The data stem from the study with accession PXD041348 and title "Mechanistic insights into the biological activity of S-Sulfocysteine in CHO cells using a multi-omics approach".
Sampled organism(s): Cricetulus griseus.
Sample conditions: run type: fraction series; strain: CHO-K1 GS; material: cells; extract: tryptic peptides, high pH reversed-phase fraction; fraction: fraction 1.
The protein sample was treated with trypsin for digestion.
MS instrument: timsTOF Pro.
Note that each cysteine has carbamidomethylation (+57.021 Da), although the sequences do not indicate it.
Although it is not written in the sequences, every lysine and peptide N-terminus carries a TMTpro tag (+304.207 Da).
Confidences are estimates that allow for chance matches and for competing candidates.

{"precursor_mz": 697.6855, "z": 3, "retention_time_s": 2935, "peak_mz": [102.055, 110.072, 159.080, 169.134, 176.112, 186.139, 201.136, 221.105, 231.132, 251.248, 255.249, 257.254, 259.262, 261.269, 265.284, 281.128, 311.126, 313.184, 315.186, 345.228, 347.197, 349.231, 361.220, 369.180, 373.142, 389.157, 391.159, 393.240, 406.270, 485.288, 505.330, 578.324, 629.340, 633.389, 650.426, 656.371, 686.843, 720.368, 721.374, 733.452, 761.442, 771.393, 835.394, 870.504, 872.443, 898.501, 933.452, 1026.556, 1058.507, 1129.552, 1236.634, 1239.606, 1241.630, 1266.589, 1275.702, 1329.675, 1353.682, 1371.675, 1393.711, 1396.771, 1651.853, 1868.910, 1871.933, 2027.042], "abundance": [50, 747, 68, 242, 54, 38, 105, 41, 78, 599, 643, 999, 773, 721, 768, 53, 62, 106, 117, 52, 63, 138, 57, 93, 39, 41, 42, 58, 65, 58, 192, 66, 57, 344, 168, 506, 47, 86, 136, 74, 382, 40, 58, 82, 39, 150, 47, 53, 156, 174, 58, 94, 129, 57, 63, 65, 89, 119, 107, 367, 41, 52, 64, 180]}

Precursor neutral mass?
Multiplying (m/z − 1.00728) by 3 gives a neutral mass of 2090.035 Da.

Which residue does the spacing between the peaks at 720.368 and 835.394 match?
The gap is 115.026, which matches aspartate (D), residue mass 115.027.

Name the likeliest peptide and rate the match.
TVQQHAGETDPVTTM[Oxidation]R
How sure: 99%

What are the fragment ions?
102.06 Imm-E, 110.07 Imm-H, 505.33 b2, 633.39 b3, 656.37 y6-CH4SO, 720.37 y6, 733.45 a4, 761.44 b4, 771.39 y7-CH4SO, 835.39 y7, 870.50 a5, 872.44 y8-CH4SO, 898.50 b5, 1026.56 b7, 1058.51 y10-CH4SO, 1239.61 b9-NH3, 1353.68 b10-H2O, 1371.68 b10

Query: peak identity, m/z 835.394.
m/z 835.394 is identified as y7, representing the last 7 residues (DPVTTMR), charge 1+.

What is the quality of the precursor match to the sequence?
Calculated m/z 697.6868 implies an error of -1.9 ppm.

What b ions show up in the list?
b2, b3, b4, b5, b7 and b10.

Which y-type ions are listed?
y6 and y7.